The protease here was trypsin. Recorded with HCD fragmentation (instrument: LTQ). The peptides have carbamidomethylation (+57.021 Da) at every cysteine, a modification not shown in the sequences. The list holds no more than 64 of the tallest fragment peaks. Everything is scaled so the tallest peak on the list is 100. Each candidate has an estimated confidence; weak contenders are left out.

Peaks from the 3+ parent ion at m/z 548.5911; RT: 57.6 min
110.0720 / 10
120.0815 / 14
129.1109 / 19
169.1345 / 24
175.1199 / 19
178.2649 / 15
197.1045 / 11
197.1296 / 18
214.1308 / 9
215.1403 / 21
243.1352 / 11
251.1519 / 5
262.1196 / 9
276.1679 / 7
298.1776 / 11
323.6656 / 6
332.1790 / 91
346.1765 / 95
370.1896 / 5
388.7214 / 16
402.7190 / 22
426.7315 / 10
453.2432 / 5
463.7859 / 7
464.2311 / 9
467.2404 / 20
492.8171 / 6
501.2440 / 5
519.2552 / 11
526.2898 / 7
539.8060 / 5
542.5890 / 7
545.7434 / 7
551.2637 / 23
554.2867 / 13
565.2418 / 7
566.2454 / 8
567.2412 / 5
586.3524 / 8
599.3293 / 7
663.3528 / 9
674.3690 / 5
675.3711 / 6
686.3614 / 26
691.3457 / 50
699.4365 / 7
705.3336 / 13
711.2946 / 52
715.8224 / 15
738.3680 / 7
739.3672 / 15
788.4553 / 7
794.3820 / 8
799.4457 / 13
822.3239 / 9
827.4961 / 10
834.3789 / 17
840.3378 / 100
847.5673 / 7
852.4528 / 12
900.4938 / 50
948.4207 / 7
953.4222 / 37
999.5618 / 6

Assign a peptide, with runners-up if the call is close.
GRPGWHIECSAMSR
Posterior probability: 99%

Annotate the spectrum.
* 175.1199 = y1+
* 464.2311 = y4+
* 551.2637 = y5+
* 711.2946 = y6+
* 840.3378 = y7+
* 953.4222 = y8+
* 545.7434 = y9++
* 715.8224 = y12++
* 214.1308 = b2+
* 554.2867 = b5+
* 691.3457 = b6+
* 346.1765 = b6++
* 402.7190 = b7++
* 467.2404 = b8++
* 822.3239 = y7-H2O+
* 197.1045 = b2-NH3+
* 526.2898 = a5+
* 663.3528 = a6+
* 542.5890 = p-H2O+++
* 215.1403 = int(IE-CO)
* 243.1352 = int(IE)
* 251.1519 = int(HI)
* 110.0720 = Imm-H

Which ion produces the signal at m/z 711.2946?
The peak at m/z 711.2946 is y6+: the last 6 residues (CSAMSR), charge 1+.

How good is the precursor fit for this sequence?
The error is +3.5 ppm, given a calculated m/z of 548.5892.